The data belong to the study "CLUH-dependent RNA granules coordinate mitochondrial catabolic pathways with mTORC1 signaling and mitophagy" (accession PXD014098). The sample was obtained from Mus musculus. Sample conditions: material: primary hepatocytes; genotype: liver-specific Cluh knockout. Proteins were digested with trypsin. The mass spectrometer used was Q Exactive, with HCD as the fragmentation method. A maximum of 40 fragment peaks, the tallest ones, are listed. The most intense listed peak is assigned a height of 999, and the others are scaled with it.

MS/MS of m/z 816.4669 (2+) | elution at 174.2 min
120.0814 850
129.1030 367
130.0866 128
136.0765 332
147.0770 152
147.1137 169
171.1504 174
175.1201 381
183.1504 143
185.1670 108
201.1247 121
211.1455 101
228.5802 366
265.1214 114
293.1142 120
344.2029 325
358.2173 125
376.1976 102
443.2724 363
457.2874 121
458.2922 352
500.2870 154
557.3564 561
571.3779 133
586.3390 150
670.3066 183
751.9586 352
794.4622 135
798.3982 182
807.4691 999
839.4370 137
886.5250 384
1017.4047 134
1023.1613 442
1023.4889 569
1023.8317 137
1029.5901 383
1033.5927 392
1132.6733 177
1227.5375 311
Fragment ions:
m/z 175.1201: y1
m/z 886.5250: y8
m/z 1033.5927: y9
m/z 1132.6733: y10
m/z 751.9586: y13^2
m/z 500.2870: b4
m/z 1029.5901: b9
m/z 376.1976: y3-NH3
m/z 586.3390: y5-NH3
m/z 807.4691: parent-H2O^2
m/z 344.2029: internal VFP
m/z 358.2173: internal PLF
m/z 457.2874: internal VPLF
m/z 120.0814: F immonium
Peptide candidates: {"ETLRVFPSVPLFAR": "90%"}
PTMs: none
Monoisotopic mass: 1630.9195 Da
Precursor mass error: -0.2 ppm
Backbone bonds with an ion: 6 of 13
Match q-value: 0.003
Measured neutral mass: 1630.919 Da